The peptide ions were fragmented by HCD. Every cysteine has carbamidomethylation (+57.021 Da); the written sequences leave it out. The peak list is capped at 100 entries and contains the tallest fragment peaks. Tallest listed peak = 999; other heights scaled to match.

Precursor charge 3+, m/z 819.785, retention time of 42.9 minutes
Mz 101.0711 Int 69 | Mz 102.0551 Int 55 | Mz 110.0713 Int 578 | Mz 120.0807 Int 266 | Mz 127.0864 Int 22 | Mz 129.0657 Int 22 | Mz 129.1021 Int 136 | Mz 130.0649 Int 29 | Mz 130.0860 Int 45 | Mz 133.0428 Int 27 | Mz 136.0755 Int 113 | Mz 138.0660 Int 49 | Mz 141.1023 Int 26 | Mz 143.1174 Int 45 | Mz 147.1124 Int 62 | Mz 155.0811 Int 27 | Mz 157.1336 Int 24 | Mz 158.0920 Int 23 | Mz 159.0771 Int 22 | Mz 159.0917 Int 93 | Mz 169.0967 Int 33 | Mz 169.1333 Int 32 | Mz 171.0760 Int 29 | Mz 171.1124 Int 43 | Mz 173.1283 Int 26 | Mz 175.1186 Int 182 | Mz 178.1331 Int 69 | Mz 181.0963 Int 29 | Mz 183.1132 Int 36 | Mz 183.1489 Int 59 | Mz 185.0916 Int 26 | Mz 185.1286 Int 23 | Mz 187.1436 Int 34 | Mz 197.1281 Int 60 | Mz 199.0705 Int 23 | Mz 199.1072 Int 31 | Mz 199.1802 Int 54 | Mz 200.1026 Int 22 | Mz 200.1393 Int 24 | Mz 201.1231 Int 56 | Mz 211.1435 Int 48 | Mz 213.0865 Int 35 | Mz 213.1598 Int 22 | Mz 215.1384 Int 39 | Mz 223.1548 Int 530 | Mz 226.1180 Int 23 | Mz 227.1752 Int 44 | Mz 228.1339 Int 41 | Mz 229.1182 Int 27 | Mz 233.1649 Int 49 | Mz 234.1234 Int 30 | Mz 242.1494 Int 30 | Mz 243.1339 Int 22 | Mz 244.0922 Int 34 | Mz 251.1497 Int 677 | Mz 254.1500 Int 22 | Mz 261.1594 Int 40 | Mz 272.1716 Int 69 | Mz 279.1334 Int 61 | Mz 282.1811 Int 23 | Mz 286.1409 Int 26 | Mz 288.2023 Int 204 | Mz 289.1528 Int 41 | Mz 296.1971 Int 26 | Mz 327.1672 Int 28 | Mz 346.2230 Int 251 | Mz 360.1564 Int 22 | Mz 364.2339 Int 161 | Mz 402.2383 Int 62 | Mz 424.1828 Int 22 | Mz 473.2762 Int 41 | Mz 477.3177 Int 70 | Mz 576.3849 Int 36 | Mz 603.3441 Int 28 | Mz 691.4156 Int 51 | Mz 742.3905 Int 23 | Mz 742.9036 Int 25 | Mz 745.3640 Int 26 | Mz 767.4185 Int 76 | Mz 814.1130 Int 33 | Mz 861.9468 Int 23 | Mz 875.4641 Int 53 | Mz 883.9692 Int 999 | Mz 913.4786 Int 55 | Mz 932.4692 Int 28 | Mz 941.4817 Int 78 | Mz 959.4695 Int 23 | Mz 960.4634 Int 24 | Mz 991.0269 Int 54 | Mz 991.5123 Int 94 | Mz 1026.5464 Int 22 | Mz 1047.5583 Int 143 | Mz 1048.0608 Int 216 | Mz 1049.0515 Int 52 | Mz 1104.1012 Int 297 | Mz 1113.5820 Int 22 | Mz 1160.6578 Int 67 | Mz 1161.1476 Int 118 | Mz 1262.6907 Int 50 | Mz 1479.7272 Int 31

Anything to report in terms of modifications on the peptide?
None to report.

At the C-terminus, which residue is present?
Arginine, symbol R.

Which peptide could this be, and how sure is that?
HLILVDPWGFPLRPTNPSEIR
Certainty: confident, 99%

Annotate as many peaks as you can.
imm E: 102.0551
imm H: 110.0713
imm F: 120.0807
y1-NH3: 158.0920
imm W: 159.0917
PT-CO internal: 171.1124
y1: 175.1186
PT-H2O internal: 181.0963
PL-CO internal: 183.1489
PS internal: 185.0916
PT internal: 199.1072
LI-CO internal: 199.1802
PL internal: 211.1435
DP internal: 213.0865
LV internal: 213.1598
EI-CO internal: 215.1384
a2: 223.1548
LI internal: 227.1752
EI internal: 243.1339
b2: 251.1497
y2: 288.2023
b3-H2O: 346.2230
b3: 364.2339
b4: 477.3177
b5: 576.3849
b6: 691.4156
parent-NH3^3+: 814.1130
y15-NH3^2+: 875.4641
y15^2+: 883.9692
y8: 913.4786
y16-H2O^2+: 932.4692
y16^2+: 941.4817
y18^2+: 1047.5583
y18^2+ M+1: 1048.0608
y19^2+: 1104.1012
y11-NH3: 1262.6907

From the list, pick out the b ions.
b2, b3, b4, b5 and b6.

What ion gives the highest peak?
The peak at m/z 883.9692 is assigned to y15^2+, which represents the last 15 residues (PWGFPLRPTNPSEIR), charge 2+.

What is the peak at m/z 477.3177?
That's b4 at m/z 477.3177, in other words the first 4 residues (HLIL), charge 1+.

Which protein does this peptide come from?
(Lyso)-N-acylphosphatidylethanolamine lipase (ABHD4, Q8TB40), residues 165 to 185.